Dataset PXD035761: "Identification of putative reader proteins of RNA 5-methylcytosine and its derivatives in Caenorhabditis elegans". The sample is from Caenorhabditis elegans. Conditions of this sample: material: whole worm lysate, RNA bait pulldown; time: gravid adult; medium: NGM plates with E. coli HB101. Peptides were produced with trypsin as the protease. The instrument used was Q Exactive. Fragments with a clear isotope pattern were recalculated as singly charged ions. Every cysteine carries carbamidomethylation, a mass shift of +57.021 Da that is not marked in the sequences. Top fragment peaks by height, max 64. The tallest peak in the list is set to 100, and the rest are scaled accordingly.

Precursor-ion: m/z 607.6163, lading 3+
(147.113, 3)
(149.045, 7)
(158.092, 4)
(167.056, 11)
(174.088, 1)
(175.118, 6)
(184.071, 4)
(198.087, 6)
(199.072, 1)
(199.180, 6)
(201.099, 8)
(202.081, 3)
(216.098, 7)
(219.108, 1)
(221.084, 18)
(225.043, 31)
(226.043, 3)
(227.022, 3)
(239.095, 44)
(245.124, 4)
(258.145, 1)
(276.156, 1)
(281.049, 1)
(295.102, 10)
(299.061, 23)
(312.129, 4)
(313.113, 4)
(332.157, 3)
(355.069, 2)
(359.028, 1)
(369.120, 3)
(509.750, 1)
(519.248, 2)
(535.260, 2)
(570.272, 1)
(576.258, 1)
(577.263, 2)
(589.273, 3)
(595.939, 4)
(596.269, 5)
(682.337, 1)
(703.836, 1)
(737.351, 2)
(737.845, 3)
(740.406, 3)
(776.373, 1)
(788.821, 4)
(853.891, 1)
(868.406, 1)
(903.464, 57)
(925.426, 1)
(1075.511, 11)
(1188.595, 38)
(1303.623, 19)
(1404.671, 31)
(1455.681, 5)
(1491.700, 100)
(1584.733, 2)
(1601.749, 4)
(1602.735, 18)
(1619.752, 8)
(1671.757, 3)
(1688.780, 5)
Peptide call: GGSQSTDLGDLRDENTR, probability 99%
Theoretical neutral mass: 1819.8296 Da; Matched intensity: 60%; Backbone bonds with an ion: 11 of 16; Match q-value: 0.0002; Source protein: Nucleolar GTP-binding protein 1 (nog-1, O44411); Organism: Caenorhabditis elegans; Observed mass: 1819.827 Da; Order not shown by the fragments: L11-D13, E14-T16
Peak annotations:
ion	m/z
y1-NH3	158.092
a3	174.088
y1	175.118
b3-H2O	184.071
internal SQ-H2O	198.087
b3	202.081
internal SQ	216.098
b4-H2O	312.129
b4-NH3	313.113
y8 2+	509.750
y4	519.248
y13-H2O 2+	737.351
y13-NH3 2+	737.845
y15 2+	853.891
y7	903.464
y9	1075.511
y10	1188.595
y11	1303.623
y12	1404.671
y13	1491.700
y14-H2O	1601.749
y14-NH3	1602.735
y14	1619.752
y15-H2O	1688.780